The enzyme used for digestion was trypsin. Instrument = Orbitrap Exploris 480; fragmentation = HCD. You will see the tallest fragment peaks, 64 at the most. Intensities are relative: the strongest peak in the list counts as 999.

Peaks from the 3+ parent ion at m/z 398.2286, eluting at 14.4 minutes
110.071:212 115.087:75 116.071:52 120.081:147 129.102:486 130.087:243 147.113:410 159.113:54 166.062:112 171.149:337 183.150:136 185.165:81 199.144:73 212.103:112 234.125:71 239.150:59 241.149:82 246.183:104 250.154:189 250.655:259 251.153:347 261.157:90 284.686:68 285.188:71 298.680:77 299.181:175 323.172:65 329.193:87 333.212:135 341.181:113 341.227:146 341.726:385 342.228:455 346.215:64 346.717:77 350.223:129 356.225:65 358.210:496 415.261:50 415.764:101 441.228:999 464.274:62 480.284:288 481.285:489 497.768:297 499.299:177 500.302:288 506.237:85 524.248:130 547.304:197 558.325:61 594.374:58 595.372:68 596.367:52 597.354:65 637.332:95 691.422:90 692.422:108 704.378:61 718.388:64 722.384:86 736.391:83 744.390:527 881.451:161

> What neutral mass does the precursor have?
The value is 1191.664 Da, the product of (m/z − 1.00728) and 3.

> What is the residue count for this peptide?
11 amino acid residues.

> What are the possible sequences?
* VVIHGESLPNK, confident, 99%

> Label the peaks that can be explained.
110.071 Imm-H, 129.102 y1-H2O, 130.087 y1-NH3, 147.113 y1, 171.149 a2, 199.144 b2, 261.157 y2, 341.181 y3-NH3, 358.210 y3, 441.228 y8^2, 497.768 y9^2, 547.304 y10^2, 558.325 y5, 704.378 b7-H2O, 722.384 b7, 744.390 y7, 881.451 y8